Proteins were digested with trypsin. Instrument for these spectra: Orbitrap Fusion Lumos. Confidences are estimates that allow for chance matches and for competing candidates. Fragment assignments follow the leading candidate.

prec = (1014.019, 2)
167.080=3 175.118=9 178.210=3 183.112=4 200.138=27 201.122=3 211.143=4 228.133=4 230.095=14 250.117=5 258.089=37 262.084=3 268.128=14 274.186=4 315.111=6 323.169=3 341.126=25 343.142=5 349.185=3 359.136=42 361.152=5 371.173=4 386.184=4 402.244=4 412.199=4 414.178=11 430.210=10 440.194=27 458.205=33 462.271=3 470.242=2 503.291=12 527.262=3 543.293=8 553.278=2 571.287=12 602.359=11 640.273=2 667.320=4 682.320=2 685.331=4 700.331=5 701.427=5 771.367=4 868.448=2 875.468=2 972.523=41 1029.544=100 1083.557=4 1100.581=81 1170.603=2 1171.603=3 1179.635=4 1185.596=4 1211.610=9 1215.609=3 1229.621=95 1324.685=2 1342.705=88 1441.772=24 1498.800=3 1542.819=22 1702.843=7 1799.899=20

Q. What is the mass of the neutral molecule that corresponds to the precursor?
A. Computed: 2026.023 Da. Method: (m/z − 1.00728) × 2.

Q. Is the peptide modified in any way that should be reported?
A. Yes, carbamidomethylation on C4 and propionamide on C12.

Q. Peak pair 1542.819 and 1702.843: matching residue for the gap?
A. The gap is 160.024, which matches cysteine (C) with carbamidomethylation, residue mass 160.031.

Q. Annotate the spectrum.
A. y1 (175.118) | internal-TV-H2O (183.112) | a2 (200.138) | internal-TV (201.122) | internal-IP (211.143) | b2 (228.133) | internal-PC[Carbamidomethyl]-CO (230.095) | internal-PC[Carbamidomethyl] (258.089) | internal-C[Carbamidomethyl]T (262.084) | y2 (274.186) | internal-PC[Carbamidomethyl]T-H2O (341.126) | internal-C[Carbamidomethyl]TV-H2O (343.142) | internal-PC[Carbamidomethyl]T (359.136) | internal-C[Carbamidomethyl]TV (361.152) | internal-IPC[Carbamidomethyl] (371.173) | y3 (402.244) | internal-PC[Carbamidomethyl]TV (458.205) | internal-PC[Propionamide]VV (470.242) | y4 (503.291) | internal-PC[Carbamidomethyl]TVI (571.287) | y5 (602.359) | b6-H2O (667.320) | b6 (685.331) | internal-PC[Carbamidomethyl]TVIE (700.331) | y6 (701.427) | y7 (875.468) | y8 (972.523) | y9 (1029.544) | y10-NH3 (1083.557) | y10 (1100.581) | y11-H2O (1211.610) | y11 (1229.621) | y12-H2O (1324.685) | y12 (1342.705) | y13 (1441.772) | y14 (1542.819) | y15 (1702.843) | y16 (1799.899)

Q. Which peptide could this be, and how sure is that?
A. NIPC[Carbamidomethyl]TVIEAGPC[Propionamide]VVTQVR [probable, 90%]

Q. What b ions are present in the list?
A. b2 and b6.